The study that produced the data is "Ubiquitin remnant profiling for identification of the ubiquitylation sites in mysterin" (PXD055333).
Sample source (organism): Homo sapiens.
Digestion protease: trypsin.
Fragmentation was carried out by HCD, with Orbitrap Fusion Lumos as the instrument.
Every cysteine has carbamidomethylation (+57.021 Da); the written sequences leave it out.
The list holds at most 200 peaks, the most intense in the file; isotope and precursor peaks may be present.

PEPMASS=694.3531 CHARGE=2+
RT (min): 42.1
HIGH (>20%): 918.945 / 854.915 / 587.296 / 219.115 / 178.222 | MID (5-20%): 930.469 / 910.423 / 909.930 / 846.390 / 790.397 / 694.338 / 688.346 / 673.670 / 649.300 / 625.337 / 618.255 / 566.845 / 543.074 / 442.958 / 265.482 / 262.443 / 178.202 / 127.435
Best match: ELSQK[GG]TPPSMR
Conf.: high
PTMs: a diglycine remnant of ubiquitin on K5; Molecular formula: C57H98N18O20S; Calculated mass: 1386.6925 Da; Precursor mass error: -0.6 ppm; Intensity explained: 14%; Bond coverage: 3 of 10; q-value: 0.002
Peak identities: y5 at 587.296, y6 at 688.346, y7 at 930.469